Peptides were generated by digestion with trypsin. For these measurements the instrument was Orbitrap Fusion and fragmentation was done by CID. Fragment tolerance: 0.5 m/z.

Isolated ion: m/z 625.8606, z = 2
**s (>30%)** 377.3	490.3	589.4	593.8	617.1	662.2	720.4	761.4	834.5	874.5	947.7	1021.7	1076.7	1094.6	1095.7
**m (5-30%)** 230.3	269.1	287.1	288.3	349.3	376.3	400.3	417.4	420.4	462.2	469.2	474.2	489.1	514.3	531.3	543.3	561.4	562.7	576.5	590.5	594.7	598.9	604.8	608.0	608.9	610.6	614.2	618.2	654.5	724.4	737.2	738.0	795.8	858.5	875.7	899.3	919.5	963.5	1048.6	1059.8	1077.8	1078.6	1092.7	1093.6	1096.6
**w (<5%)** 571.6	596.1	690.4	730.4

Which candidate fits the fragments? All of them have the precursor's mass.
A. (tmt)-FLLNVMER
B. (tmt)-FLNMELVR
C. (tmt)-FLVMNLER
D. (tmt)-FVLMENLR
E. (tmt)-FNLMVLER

Answer: C, (tmt)-FLVMNLER.

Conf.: 99%
Identified fragments: y2-NH3 = 287.1, a1 = 349.3, b1 = 377.3, y3 = 417.4, a2 = 462.2, b2 = 490.3, y4-NH3 = 514.3, y4 = 531.3, a3 = 561.4, b3 = 589.4, b3 isotope = 590.5, p-H2O^2 = 617.1, y5 = 662.2, b4 = 720.4, y6 = 761.4, b5 = 834.5, y7 = 874.5, b6 = 947.7, a7 = 1048.6, b7 = 1076.7, b7 isotope = 1077.8